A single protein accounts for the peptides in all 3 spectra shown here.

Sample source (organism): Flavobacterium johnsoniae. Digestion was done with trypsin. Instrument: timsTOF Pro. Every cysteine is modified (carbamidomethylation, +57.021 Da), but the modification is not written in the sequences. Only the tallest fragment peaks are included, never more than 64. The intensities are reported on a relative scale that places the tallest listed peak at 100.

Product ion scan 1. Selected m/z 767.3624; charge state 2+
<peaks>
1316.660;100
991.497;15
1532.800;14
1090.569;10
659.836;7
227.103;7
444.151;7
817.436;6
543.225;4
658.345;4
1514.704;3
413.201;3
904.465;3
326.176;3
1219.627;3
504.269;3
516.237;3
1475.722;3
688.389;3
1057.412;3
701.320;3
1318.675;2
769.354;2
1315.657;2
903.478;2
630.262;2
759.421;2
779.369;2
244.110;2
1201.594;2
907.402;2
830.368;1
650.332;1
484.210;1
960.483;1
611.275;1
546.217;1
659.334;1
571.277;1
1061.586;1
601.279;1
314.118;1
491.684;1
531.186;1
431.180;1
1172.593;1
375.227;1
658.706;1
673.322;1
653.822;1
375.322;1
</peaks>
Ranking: {"GCPEVSSQ[Deamidated]ALEDLK": "99%"}
Interpreted peaks:
375.227 y3 +DLK
504.269 y4 +E
688.389 y6 +AL
817.436 y7 +Q[Deamidated]
904.465 y8 +S
991.497 y9 +S
1090.569 y10 +V
1219.627 y11 +E
1316.660 y12 +P
444.151 b4
543.225 b5 +V
630.262 b6 +S
1201.594 y11-H2O
650.332 y12-NH3++
227.103 int(PE)

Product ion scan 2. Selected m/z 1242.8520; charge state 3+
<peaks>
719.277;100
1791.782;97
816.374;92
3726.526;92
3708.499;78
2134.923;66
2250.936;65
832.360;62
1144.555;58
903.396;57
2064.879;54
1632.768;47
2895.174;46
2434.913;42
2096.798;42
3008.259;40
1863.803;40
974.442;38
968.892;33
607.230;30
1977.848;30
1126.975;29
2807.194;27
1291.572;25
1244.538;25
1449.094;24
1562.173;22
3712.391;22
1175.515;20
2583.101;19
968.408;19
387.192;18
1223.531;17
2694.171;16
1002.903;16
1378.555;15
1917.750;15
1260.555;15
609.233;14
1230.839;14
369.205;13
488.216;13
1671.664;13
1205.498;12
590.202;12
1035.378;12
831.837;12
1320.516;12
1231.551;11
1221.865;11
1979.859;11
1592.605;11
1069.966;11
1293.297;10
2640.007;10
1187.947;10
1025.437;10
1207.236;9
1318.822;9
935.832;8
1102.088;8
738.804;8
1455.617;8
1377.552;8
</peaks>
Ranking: {"QFNGCPDTDGDGIVDASDACPNEFGLAALN[Deamidated]GCPDR": "98%"}
Interpreted peaks:
387.192 y3 +PDR
719.277 y6 +N[Deamidated]GC
832.360 y7 +L
903.396 y8 +A
974.442 y9 +A
1144.555 y11 +GL
816.374 y15++
1791.782 y16 +C
1977.848 y18 +DA
2064.879 y19 +S
2250.936 y21 +DA
1175.515 y22++ +V
1260.555 y24++ +GI
2807.194 y27 +DGD
607.230 b5
1035.378 b9
1377.552 b13
2640.007 b25
2895.174 b28 +LAA
3008.259 b29 +L
1223.531 y23-NH3++
590.202 b5-NH3
1917.750 b19-H2O
3726.526 p
488.216 int(PNEF)

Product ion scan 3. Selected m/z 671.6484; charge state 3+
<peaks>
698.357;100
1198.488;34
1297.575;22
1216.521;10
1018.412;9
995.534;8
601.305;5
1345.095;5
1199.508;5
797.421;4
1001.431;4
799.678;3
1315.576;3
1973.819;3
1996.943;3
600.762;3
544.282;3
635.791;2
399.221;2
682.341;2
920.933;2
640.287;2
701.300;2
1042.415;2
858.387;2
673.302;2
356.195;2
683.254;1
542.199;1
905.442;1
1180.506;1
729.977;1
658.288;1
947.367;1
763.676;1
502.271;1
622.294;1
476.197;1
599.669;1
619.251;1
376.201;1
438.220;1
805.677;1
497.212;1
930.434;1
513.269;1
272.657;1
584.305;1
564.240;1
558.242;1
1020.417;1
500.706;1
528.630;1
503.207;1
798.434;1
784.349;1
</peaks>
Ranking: {"GVLDKDDDCPTVPGPASNR": "99%"}
Interpreted peaks:
376.201 y3 +SNR
544.282 y5 +PA
601.305 y6 +G
698.357 y7 +P
797.421 y8 +V
399.221 y8++
995.534 y10 +PT
635.791 y12++ +DC
858.387 b8
1018.412 b9 +C
558.242 b10++ +P
1216.521 b11 +T
1315.576 b12 +V
658.288 b12++
500.706 b9-H2O++
1198.488 b11-H2O
1199.508 b11-NH3
1297.575 b12-H2O

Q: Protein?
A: Thrombospondin type 3 repeat-containing protein (SAMN05444388_109118, A0A1M5S404).

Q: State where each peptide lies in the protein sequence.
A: QFNGCPDTDGDGIVDASDACPNEFGLAALNGCPDR (241-275), GVLDKDDDCPTVPGPASNR (335-353), GCPEVSSQALEDLK (354-367).

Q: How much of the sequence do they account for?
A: Covered residues: 68/487 (14%).